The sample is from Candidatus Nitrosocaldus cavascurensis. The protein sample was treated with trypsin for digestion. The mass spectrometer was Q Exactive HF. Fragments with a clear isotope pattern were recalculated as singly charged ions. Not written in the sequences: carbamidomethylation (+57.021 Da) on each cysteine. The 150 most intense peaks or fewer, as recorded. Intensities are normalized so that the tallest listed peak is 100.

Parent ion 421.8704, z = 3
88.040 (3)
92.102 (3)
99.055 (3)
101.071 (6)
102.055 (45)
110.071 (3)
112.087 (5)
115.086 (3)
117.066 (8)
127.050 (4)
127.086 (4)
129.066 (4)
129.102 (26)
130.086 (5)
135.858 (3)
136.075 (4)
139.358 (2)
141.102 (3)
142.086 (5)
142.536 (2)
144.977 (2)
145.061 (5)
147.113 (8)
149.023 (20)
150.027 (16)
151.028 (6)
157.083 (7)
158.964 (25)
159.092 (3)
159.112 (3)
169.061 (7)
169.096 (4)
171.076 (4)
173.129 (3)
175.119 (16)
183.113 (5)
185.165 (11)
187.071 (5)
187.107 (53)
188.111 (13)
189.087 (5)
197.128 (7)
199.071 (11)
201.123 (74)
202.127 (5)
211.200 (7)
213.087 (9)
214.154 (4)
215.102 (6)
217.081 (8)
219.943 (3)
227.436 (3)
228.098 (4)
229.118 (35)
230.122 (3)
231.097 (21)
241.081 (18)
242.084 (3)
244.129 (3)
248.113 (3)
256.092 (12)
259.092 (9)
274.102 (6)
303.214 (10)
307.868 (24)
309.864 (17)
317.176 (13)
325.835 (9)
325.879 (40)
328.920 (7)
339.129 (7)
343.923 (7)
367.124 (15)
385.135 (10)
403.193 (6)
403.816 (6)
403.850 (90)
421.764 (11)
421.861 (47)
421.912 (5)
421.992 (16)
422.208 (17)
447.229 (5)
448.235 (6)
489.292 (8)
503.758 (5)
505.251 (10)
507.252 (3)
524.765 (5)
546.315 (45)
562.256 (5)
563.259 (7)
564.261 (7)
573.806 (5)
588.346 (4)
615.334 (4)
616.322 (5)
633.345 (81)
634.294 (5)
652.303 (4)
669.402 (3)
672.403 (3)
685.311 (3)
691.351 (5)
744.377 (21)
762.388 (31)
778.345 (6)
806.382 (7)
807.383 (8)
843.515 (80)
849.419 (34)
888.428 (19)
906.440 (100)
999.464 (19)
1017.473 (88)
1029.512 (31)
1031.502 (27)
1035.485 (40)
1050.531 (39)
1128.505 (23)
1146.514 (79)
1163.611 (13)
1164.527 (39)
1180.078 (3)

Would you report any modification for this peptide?
No.

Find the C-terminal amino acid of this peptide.
Lysine, K.

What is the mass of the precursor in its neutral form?
1262.589 Da, which is the difference m/z − 1.00728 multiplied by 3.

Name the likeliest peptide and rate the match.
VEEGSESGWRK
Assignment confidence: very strong
Other possibilities: none

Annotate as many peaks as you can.
102.055 is E immonium, 112.087 is R-NH3 immonium, 117.066 is GS-CO internal, 127.050 is GS-H2O internal, 129.102 is y1-H2O+, 130.086 is y1-NH3+, 145.061 is GS internal, 147.113 is y1+, 159.092 is W immonium, 169.061 is EG-H2O internal, 187.071 is EG internal, 189.087 is SE-CO internal, 199.071 is SE-H2O internal, 201.123 is a2+, 202.127 is a2+ iso1, 217.081 is SE internal, 229.118 is b2+, 230.122 is b2+ iso1, 231.097 is EE-CO internal, 241.081 is EE-H2O internal, 242.084 is EE-H2O internal iso1, 256.092 is EGS-H2O internal, 259.092 is EE internal, 274.102 is EGS internal, 303.214 is y2+, 317.176 is y5++, 489.292 is y3+, 546.315 is y4+, 615.334 is y5-H2O+, 616.322 is y5-NH3+, 633.345 is y5+, 744.377 is y6-H2O+, 762.388 is y6+, 849.419 is y7+, 888.428 is y8-H2O+, 906.440 is y8+, 1017.473 is y9-H2O+, 1035.485 is y9+, 1146.514 is y10-H2O+, 1164.527 is y10+

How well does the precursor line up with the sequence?
We calculate m/z 421.8703, so the error is +0.2 ppm.